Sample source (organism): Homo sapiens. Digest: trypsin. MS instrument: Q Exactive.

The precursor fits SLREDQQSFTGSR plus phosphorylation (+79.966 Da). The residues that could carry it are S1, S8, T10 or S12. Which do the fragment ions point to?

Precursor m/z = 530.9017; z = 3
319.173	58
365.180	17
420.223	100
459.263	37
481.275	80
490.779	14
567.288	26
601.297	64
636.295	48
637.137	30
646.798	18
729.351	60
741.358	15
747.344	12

When tested against y4 at 420.223 and y5 at 567.288, the placement at S8 holds and the placement at T10 does not. A fit to y3 at 319.173, y4 at 420.223 and y5 at 567.288 is obtained with S8 and not with S12. Looking at b6^2 at 365.180, b5 at 601.297 and b6 at 729.351, the match is with S8, not with S1. SLREDQQS[+79.9663]FTGSR, with S8 as the site.

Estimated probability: 99%
Peak labels: y4 (420.223), b5 (601.297), b6 (729.351), y3 (319.173), y5 (567.288), y11-98^2 (646.798), b6^2 (365.180)